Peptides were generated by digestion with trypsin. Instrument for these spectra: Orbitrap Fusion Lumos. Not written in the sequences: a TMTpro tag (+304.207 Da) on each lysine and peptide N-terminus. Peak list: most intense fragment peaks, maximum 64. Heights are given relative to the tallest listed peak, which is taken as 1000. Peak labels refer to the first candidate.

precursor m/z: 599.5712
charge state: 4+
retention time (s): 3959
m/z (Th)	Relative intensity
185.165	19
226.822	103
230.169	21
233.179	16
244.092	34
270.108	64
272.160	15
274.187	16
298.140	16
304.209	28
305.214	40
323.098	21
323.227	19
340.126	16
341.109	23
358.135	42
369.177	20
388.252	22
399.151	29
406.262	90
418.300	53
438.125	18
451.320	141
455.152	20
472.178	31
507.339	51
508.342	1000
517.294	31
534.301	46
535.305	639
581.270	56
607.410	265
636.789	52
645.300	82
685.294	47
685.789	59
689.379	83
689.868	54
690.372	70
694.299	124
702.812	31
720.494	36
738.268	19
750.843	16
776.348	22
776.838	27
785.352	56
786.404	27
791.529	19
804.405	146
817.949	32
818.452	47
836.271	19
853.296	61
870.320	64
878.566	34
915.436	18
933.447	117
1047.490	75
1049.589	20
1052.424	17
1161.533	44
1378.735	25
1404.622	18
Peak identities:
244.092  internal-EN
270.108  internal-PGD
272.160  internal-ISA
304.209  y3++
305.214  intact tag
340.126  internal-ENN-H2O
358.135  internal-ENN
399.151  internal-EPGD
406.262  b1
451.320  y1
472.178  internal-NNQD
508.342  y2
517.294  b2-H2O
535.305  b2
607.410  y3
689.379  b4
720.494  y4
791.529  y5
804.405  b5
878.566  y6
915.436  b6-H2O
933.447  b6
1047.490  b7
1161.533  b8
1404.622  b10
Best hit: TEPGDENNQDISALVGK
ID confidence: 0.99
Could also be: nothing close
Elemental formula: C89[13C]14H169N23[15N]4O37
Calculated monoisotopic mass: 2394.2524 Da
Backbone bonds with an ion: 14 of 16
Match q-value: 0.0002
Measured neutral mass: 2394.256 Da